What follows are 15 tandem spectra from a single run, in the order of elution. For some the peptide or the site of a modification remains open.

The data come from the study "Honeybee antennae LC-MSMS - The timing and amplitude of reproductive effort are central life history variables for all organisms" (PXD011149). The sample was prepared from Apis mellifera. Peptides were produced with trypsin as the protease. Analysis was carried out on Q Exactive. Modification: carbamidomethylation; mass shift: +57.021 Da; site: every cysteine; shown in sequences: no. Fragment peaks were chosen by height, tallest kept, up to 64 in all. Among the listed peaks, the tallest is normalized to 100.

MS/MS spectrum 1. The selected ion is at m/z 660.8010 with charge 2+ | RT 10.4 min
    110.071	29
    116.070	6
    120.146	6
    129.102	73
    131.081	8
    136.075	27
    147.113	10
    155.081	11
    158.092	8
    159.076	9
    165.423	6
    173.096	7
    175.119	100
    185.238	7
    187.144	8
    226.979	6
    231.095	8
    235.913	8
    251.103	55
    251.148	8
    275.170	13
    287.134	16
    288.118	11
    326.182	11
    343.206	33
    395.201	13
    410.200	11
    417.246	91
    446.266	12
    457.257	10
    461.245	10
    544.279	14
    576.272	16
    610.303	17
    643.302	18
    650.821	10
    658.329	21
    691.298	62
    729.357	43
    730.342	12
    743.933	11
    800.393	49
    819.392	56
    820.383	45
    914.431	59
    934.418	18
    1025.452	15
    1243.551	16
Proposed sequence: DYQNAANSNPAR
Confidence: 99%
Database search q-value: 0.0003
Protein: Chascon-like isoform X1 (LOC100578439, A0A7M7MQ57)
Marked peaks:
Imm-Y 136.075
y_1-17 158.092
y_1 175.119
a_2 251.103
y_3-17 326.182
y_3 343.206
y_4 457.257
y_5 544.279
y_6 658.329
y_7 729.357
y_8 800.393
y_9 914.431
y_10-17 1025.452

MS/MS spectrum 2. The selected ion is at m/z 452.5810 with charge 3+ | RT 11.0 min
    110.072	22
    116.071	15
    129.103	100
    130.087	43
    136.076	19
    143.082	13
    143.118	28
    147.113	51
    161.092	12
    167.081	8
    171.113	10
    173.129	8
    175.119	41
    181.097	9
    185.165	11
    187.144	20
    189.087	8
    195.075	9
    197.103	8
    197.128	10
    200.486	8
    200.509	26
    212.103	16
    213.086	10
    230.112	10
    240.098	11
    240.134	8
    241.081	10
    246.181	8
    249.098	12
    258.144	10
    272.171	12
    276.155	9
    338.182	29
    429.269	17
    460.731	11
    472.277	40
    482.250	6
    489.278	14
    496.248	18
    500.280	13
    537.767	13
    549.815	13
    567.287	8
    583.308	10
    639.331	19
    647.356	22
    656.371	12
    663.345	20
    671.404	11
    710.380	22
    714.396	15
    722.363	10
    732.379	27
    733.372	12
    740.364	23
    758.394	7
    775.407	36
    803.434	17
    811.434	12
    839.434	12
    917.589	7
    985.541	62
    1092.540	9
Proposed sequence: QEIGRPEAGATVK
Confidence: 90%
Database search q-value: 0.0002
Protein: Heterogeneous nuclear ribonucleoprotein A1, A2/B1 homolog isoform X1 (552027, A0A7M7GPH2)
Marked peaks:
y_1-18 129.103
y_1-17 130.087
y_1 147.113
a_2 230.112
b_2-18 240.098
b_2-17 241.081
y_2 246.181
b_9-18^2+ 460.731
b_10-18^2+ 496.248
y_11^2+ 549.815
b_5-17 567.287
y_10 985.541
b_11-18 1092.540

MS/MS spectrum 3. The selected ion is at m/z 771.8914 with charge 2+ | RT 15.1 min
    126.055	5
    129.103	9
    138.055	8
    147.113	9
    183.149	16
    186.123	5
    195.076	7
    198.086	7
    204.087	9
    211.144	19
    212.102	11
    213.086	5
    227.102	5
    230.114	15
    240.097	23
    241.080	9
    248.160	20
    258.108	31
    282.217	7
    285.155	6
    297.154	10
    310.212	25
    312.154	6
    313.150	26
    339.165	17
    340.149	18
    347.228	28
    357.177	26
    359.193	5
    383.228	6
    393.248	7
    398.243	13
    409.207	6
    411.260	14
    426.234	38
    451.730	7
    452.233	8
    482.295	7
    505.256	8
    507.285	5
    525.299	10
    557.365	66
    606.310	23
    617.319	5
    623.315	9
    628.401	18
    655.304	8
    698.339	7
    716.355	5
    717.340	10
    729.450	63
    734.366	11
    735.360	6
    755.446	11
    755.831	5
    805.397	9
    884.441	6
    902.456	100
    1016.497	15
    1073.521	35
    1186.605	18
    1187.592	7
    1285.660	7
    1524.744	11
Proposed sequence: QEVLGNPAQTEQTK
Confidence: 99%
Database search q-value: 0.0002
Protein: Neuromodulin isoform X1 (LOC552020, A0A7M7LQS4)
Marked peaks:
y_1-18 129.103
y_1 147.113
int. NP 212.102
a_2 230.114
b_2-18 240.097
b_2-17 241.080
y_2 248.160
b_2 258.108
int. LGN 285.155
int. PAQ 297.154
b_3-18 339.165
b_3-17 340.149
b_3 357.177
y_3-17 359.193
y_8^2+ 451.730
y_4 505.256
y_5 606.310
b_6-18 623.315
int. PAQTEQ 655.304
y_6-18 716.355
y_6-17 717.340
y_6 734.366
y_7 805.397
y_8-18 884.441
y_8 902.456
y_9 1016.497
y_10 1073.521
y_11 1186.605

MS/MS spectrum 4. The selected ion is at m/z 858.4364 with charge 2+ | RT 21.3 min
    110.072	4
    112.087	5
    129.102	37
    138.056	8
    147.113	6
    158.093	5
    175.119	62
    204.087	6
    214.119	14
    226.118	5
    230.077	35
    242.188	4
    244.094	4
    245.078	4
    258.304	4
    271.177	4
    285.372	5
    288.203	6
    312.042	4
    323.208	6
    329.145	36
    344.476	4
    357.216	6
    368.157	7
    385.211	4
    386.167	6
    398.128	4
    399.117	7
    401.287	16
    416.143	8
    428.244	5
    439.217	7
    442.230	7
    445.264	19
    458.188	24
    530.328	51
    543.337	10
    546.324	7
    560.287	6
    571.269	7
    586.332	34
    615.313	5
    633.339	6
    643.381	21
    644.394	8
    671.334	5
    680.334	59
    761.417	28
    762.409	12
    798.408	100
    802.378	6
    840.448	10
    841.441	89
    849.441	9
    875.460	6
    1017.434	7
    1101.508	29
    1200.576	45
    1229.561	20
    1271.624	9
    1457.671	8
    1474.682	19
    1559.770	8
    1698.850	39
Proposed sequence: LKDINVENTEDNRR
Confidence: 90%
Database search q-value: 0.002
Protein: Fructose-bisphosphate aldolase (LOC550785, A0A7M7R9E8)
Marked peaks:
Imm-R-17 112.087
y_1-17 158.093
y_1 175.119
b_2 242.188
b_3 357.216
y_3-17 428.244
y_3 445.264
y_4 560.287
y_5-18 671.334
y_11^2+ 680.334
precursor-18^2+ 849.441
y_10-17 1229.561
b_11 1271.624
y_12-17 1457.671
y_12 1474.682
Likely interfering peptide: NDVIYDSQHPTGLQK [z=2] - y_1 147.113, b_2 230.077, b_3 329.145, b_4 442.230, y_5 546.324, y_6 643.381

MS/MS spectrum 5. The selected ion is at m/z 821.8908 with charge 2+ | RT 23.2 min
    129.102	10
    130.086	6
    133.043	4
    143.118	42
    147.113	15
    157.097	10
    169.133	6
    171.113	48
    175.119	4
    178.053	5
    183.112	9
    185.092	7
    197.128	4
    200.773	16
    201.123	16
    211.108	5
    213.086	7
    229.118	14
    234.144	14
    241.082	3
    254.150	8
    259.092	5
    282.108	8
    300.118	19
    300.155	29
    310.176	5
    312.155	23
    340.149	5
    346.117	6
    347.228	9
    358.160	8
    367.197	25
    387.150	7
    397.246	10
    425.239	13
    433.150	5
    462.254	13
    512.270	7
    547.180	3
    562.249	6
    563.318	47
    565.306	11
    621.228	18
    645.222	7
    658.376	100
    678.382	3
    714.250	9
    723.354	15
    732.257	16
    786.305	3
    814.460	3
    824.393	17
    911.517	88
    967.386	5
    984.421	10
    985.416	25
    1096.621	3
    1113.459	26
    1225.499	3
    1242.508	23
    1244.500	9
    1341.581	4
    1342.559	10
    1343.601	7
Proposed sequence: SPDSCGQPGVPVDISK
Confidence: 99%
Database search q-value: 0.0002
Protein: Collagen alpha-1(I) chain (LOC552446, A0A7M7R8S8)
Marked peaks:
y_1-18 129.102
y_1-17 130.086
Imm-C(cam) 133.043
y_1 147.113
a_2 157.097
b_2 185.092
y_2 234.144
int. PGV 254.150
b_3-18 282.108
b_3 300.118
int. PVD 312.155
int. CGQ 346.117
y_3 347.228
b_4 387.150
int. PVDI 425.239
int. SCGQ 433.150
y_4 462.254
int. PVDIS 512.270
b_5 547.180
y_6 658.376
b_7-18 714.250
b_7 732.257
y_8 814.460
y_9 911.517
b_10-18 967.386
Likely interfering peptide: AVEVEECTCPVGYK [z=2] - b_2 171.113, b_3 300.155, y_2 310.176, y_3 367.197, y_5 563.318, y_7 824.393, y_8 984.421, y_10 1242.508, y_11 1341.581

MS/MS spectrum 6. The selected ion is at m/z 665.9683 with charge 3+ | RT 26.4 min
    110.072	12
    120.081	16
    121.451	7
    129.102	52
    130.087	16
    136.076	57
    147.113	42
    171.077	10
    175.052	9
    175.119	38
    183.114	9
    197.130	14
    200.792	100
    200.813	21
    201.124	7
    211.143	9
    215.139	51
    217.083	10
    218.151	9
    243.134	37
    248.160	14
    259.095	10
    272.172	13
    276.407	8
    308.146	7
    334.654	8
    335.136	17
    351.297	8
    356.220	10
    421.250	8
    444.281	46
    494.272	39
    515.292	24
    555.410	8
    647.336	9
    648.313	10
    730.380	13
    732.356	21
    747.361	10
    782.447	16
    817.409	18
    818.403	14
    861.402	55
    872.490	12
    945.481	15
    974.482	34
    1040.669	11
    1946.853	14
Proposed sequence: NGYVDADDESLSNNVNAAK
Confidence: 90%
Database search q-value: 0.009
Protein: Cytochrome P450 6k1 (552418, A0A7M7R984)
Marked peaks:
y_1-18 129.102
y_1-17 130.087
Imm-Y 136.076
y_1 147.113
y_2-17 201.124
y_2 218.151
b_3 335.136
y_7 730.380
y_8 817.409

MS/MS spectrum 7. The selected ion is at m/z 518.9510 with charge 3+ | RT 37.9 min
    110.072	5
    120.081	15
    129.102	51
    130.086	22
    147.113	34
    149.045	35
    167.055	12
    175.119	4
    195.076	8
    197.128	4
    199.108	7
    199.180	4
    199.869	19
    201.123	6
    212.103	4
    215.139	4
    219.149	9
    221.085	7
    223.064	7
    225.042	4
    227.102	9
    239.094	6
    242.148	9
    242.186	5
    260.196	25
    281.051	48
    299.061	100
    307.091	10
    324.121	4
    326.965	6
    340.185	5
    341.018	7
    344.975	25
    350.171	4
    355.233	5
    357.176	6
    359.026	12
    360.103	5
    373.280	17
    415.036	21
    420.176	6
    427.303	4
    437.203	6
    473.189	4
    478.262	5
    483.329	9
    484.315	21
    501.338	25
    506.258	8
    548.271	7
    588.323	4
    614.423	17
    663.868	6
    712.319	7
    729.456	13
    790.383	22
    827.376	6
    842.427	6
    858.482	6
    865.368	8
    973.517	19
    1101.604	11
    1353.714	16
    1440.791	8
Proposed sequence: NPELKDEDIQILK
Confidence: 99%
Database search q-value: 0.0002
Protein: Uncharacterized protein LOC413056 (LOC413056, A0A7M7MY60)
Marked peaks:
y_1-18 129.102
y_1-17 130.086
y_1 147.113
b_2-17 195.076
b_2 212.103
y_2-18 242.186
y_2 260.196
b_3-17 324.121
int. PEL 340.185
int. IQI 355.233
int. DIQ 357.176
int. DED 360.103
y_3 373.280
b_4-17 437.203
int. DEDI 473.189
y_8-18^2+ 478.262
y_4-18 483.329
y_4-17 484.315
y_4 501.338
y_5 614.423
y_6 729.456
y_8 973.517
y_9 1101.604
y_12 1440.791

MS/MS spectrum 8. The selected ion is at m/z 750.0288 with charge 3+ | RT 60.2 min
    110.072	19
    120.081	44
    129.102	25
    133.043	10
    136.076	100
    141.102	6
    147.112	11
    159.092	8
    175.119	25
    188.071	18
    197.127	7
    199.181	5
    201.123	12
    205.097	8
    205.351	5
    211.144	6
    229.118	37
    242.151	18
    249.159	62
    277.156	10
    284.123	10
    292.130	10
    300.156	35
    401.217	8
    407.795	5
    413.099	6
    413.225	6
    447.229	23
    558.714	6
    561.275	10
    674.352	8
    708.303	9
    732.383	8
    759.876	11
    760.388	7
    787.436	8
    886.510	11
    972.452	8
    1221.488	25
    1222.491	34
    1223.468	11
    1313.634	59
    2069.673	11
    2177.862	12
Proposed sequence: LDAFLQSCPADQDIINHYK
Confidence: 90%
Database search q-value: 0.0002
Protein: Chloride intracellular channel exc-4 (408481, A0A7M7R4K8)
Marked peaks:
Imm-H 110.072
Imm-F 120.081
y_1-18 129.102
Imm-C(cam) 133.043
Imm-Y 136.076
y_1 147.112
a_2 201.123
b_2 229.118
int. LQ 242.151
int. PAD 284.123
b_3 300.156
b_4 447.229
y_4 561.275
y_5 674.352
y_6 787.436
y_11 1313.634

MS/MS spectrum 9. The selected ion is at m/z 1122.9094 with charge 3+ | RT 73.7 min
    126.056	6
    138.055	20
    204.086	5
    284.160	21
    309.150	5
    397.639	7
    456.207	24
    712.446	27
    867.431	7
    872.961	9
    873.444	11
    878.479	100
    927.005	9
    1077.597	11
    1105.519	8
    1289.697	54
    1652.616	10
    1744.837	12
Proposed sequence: ISTLLNSLSDYSNTIPAATDPDAKPPPVQGGAR
Confidence: 60%
Marked peaks:
b_3-18 284.160
int. PAATD 456.207
y_18^2+ 872.961
y_9 878.479
y_11 1077.597
y_13 1289.697

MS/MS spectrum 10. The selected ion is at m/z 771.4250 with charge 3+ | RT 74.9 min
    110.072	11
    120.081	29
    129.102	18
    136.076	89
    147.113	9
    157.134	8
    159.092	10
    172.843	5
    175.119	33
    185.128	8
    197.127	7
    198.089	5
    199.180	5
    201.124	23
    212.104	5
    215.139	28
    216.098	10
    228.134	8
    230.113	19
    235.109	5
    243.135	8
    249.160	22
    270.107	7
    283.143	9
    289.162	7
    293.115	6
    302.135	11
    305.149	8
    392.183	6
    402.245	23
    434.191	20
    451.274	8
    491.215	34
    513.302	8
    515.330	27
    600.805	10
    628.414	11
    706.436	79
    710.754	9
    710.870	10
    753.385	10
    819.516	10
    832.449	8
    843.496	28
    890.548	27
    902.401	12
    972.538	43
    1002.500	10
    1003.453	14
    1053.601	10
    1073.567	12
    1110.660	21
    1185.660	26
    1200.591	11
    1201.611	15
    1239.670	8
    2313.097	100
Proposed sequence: ALTQVLSQANTGGVENTLLLNR
Confidence: 90%
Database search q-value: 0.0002
Protein: Ragulator complex protein LAMTOR2 homolog (LOC724446, A0A7M7MQK3)
Marked peaks:
a_2 157.134
y_1 175.119
b_2 185.128
int. TGG-18 198.089
int. TGG 216.098
y_2 289.162
y_3 402.245
b_5 513.302
y_4 515.330
y_5 628.414
y_7 843.496
y_8 972.538
y_9-18 1053.601
y_11 1185.660

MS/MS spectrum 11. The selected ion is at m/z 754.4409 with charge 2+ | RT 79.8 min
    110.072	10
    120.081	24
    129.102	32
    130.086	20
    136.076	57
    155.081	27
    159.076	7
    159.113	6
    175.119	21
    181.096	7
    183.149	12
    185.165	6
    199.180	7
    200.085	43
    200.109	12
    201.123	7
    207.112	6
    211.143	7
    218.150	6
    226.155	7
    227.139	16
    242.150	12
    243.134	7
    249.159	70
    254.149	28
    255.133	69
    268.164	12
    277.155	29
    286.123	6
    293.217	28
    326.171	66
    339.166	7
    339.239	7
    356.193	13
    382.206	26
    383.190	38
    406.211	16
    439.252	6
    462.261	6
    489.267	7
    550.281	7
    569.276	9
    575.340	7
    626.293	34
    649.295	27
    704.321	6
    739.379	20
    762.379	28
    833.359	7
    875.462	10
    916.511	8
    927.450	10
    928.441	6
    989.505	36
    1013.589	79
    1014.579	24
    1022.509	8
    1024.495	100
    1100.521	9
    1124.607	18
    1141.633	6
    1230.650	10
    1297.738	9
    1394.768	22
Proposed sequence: LPGVQPLEVLESVK
Confidence: 99%
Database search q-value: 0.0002
Protein: E1 ubiquitin-activating enzyme (410958, A0A7M7R561)
Marked peaks:
y_1-18 129.102
y_1-17 130.086
a_2 183.149
b_2 211.143
b_3 268.164
y_4 462.261
y_5 575.340
b_9-17 916.511
y_9 1013.589
y_10-17 1124.607
y_10 1141.633
y_12 1297.738
y_13 1394.768
Likely interfering peptide: YILQNILCNVEK [z=2] - b_2 277.155, y_4 489.267, y_5 649.295, y_6 762.379, y_7 875.462, y_8 989.505, y_10 1230.650

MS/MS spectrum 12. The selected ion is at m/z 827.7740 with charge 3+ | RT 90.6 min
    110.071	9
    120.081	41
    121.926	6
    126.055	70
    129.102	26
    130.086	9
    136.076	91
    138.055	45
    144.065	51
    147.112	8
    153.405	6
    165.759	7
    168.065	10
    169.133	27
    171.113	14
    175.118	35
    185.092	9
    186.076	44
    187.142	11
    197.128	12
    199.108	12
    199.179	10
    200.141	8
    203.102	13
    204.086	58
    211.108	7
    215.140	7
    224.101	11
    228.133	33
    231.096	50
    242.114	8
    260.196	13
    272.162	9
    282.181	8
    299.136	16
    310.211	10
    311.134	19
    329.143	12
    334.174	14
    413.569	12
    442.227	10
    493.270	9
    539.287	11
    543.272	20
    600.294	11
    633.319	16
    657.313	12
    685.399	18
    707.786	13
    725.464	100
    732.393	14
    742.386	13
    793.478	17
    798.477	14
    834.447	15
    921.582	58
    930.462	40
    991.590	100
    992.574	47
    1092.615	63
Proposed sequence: LGYLDDATVPSGSITPTYSLAVLK
Confidence: 90%
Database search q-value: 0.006
Marked peaks:
y_1-18 129.102
y_1-17 130.086
Imm-Y 136.076
y_1 147.112
b_2 171.113
int. PSG-18 224.101
int. PSG 242.114
y_2 260.196
int. PSGS 329.143
b_3 334.174
int. PSGSI 442.227
int. PSGSIT 543.272
int. PTYSLA 633.319
y_7 793.478
b_9-18 930.462
y_9 991.590
y_10 1092.615

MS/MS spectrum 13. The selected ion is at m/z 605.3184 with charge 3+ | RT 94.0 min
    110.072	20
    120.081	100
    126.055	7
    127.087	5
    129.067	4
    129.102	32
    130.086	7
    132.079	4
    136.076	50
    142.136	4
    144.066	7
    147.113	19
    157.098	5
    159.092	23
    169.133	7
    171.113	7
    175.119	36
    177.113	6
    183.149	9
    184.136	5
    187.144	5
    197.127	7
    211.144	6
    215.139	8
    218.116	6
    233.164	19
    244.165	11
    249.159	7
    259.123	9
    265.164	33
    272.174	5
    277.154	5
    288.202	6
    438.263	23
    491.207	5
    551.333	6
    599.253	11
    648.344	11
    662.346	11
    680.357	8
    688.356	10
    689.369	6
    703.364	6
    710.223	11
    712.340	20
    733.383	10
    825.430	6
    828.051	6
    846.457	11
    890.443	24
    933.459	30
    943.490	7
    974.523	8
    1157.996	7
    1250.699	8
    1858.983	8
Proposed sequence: HEANFLLVNQGMATLR
Confidence: 90%
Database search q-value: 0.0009
Protein: LOW QUALITY PROTEIN: nidogen-2 (LOC408797, A0A7M7L2C4)
Marked peaks:
Imm-H 110.072
Imm-F 120.081
y_1 175.119
y_2 288.202
b_5 599.253
y_6 648.344
b_6 712.340
b_7 825.430
y_8 890.443

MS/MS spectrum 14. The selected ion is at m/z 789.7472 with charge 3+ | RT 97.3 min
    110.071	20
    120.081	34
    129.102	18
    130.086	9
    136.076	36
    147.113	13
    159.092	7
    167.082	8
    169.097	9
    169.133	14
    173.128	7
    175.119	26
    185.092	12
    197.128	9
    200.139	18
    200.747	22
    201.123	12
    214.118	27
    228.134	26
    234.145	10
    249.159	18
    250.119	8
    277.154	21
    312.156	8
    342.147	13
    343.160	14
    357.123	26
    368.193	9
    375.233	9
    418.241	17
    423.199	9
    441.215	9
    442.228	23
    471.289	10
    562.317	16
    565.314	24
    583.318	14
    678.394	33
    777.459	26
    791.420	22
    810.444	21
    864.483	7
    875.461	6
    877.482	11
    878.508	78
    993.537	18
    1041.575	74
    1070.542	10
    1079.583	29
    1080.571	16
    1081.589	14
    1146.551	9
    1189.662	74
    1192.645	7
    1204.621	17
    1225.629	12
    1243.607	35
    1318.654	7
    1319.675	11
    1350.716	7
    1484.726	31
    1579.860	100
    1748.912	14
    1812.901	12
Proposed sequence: VNLDIPPM[Oxidation]VFGSGFTTITNISK
Confidence: 90%
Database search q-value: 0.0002
Protein: Uncharacterized protein LOC552320 (552320, A0A7M7GY32)
Marked peaks:
Imm-F 120.081
y_1-18 129.102
y_1-17 130.086
y_1 147.113
b_2 214.118
y_2 234.145
b_4 442.228
y_5 562.317
y_8 877.482
y_10 1081.589
y_12 1225.629
y_17-64 1748.912
y_17 1812.901

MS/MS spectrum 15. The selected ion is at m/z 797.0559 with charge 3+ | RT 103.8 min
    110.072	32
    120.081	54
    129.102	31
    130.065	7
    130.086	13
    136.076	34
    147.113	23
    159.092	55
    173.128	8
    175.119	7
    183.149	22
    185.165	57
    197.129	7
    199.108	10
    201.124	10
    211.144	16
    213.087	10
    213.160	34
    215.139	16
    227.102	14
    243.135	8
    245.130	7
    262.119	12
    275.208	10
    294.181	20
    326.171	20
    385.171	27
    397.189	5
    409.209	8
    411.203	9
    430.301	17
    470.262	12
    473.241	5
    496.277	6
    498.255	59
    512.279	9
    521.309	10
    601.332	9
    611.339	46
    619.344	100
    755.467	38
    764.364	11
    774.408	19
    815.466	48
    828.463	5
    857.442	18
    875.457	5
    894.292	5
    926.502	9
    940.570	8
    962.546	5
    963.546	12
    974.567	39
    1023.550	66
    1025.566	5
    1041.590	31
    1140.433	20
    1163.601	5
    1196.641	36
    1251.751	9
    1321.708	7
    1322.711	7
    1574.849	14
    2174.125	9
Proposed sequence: VFIM[Oxidation]DNCEDLIPEYLNFIK
Confidence: 85%
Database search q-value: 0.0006
Protein: Heat shock protein 83 (408928, A0A8U0WQG7)
Marked peaks:
Imm-F 120.081
y_1-18 129.102
y_1-17 130.086
Imm-Y 136.076
y_1 147.113
y_8^2+ 512.279
y_4 521.309
y_7 926.502
y_8 1023.550
b_9 1140.433